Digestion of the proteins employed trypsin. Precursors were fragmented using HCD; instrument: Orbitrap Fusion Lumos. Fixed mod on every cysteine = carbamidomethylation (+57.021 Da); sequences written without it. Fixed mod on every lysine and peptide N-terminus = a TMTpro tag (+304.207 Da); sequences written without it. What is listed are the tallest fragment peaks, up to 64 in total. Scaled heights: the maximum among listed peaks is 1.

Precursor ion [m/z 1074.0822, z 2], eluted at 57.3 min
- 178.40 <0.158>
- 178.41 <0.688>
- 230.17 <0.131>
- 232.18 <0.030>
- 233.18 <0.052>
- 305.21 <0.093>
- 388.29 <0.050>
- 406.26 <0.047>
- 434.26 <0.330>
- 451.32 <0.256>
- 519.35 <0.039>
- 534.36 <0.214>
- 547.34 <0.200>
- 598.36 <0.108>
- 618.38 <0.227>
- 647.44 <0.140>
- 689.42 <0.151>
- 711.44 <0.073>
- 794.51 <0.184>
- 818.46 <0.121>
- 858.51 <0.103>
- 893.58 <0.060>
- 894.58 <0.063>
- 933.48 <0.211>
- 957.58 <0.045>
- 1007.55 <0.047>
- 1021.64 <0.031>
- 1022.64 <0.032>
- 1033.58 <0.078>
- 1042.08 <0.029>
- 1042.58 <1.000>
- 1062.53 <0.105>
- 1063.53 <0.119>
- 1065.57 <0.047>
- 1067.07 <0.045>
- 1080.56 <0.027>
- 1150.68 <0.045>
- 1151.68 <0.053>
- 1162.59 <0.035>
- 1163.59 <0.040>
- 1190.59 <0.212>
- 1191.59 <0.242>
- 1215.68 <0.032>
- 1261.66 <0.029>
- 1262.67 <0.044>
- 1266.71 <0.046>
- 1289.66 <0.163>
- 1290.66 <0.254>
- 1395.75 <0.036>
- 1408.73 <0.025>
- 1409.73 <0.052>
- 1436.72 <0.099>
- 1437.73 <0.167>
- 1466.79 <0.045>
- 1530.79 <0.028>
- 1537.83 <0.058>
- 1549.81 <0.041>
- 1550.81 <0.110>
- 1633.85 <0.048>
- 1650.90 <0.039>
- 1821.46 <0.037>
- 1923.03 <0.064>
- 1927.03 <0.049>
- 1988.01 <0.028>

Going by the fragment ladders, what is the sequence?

Precursor at m/z 1074.0822 and 2+, hence neutral mass 2146.150 Da.

y-ion series, C-terminus onward, starting at 19.018 (water plus a proton):
y1 451.32: +432.30 = K(+304.21)
y2 598.36: +147.04 = M(+15.99)
y3 711.44: +113.08 = L/I
y4 858.51: +147.07 = F
y5 957.58: +99.07 = V
How far from the last y ion to MH+? 1189.58 = a stretch of undetermined residues

From a start of one proton (1.007), the b ions read from the N-terminal end:
b1 434.26: +433.25 = E with the terminal +304.21
b2 547.34: +113.08 = L/I
b3 618.38: +71.04 = A
b4 689.42: +71.04 = A
b5 818.46: +129.04 = E
b6 933.48: +115.02 = D
b7 1062.53: +129.05 = E
b8 1190.59: +128.06 = Q
b9 1289.66: +99.07 = V
b10 1436.72: +147.06 = F
b11 1549.81: +113.09 = L/I
From: last b ion; to: whole peptide (MH+ - H2O); difference: 579.34 = a gap that could be K(+304.21) + M(+15.99)

This spectrum was matched to ELAAEDEQVFLM(ox)K, which has a computed mass of 2146.148 Da. The mass differences alone cannot distinguish L from I.

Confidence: 0.99
Explained peaks: 305.21 whole tag, 406.26 a1, 434.26 b1, 451.32 y1, 519.35 a2, 534.36 y2-64, 547.34 b2, 598.36 y2, 618.38 b3, 647.44 y3-64, 689.42 b4, 711.44 y3, 794.51 y4-64, 818.46 b5, 858.51 y4, 893.58 y5-64, 894.58 y5-64 M+1, 933.48 b6, 957.58 y5, 1021.64 y6-64, 1022.64 y6-64 M+1, 1042.08 precursor-64^2, 1062.53 b7, 1063.53 b7 M+1, 1065.57 precursor-17^2, 1150.68 y7-64, 1151.68 y7-64 M+1, 1162.59 a8, 1163.59 a8 M+1, 1190.59 b8, 1191.59 b8 M+1, 1261.66 a9, 1262.67 a9 M+1, 1289.66 b9, 1290.66 b9 M+1, 1408.73 a10, 1436.72 b10, 1437.73 b10 M+1, 1549.81 b11